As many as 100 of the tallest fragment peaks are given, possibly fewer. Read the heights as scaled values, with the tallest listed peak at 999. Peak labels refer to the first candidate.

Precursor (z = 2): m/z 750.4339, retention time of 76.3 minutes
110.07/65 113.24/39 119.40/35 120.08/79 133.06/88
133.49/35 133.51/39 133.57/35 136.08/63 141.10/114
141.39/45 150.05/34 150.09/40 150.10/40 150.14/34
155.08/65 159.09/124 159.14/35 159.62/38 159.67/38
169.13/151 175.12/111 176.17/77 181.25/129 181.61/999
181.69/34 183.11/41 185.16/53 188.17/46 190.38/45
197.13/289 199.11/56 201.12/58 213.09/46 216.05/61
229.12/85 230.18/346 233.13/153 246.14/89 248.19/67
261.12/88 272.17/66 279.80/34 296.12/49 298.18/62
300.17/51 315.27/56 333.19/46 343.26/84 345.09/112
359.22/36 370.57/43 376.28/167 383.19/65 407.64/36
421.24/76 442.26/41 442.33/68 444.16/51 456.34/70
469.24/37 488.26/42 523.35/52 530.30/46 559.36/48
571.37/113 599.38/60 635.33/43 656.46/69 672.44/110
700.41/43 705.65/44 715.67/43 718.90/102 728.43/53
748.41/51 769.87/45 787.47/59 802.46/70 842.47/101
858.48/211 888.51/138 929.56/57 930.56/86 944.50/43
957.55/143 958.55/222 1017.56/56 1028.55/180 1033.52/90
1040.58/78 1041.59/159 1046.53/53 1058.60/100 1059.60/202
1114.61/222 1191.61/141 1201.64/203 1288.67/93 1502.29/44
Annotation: 133.06 = y1 +N | 246.14 = y2 +I | 442.26 = y4 +PV | 343.26 = b1 +(tmt)-L | 456.34 = b2 +I | 571.37 = b3 +D | 700.41 = b4 +E | 858.48 = b6 +TG | 957.55 = b7 +V | 1058.60 = b8 +T | 229.12 = y2-NH3 | 1040.58 = b8-H2O | 315.27 = a1 | 929.56 = a7
Best match: (tmt)-LIDETGVTPVIN [0.90]
Formula: C64[13C]4H115N14[15N]O22 | Calculated monoisotopic mass: 1498.8446 Da | Share of listed intensity explained: 14% | Cleavages seen: 9 of 11 | Neutral mass: 1498.853 Da | Residues whose order the peaks leave open: T5-G6, P9-V10

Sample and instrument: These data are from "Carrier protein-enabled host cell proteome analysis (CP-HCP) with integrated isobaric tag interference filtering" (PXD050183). organism=Escherichia coli. Experimental condition: strain: DH5-alpha; material: cell lysate digest; medium: LB broth. enzyme=trypsin. The peptide ions were fragmented by HCD; the mass spectrometer was Orbitrap Fusion.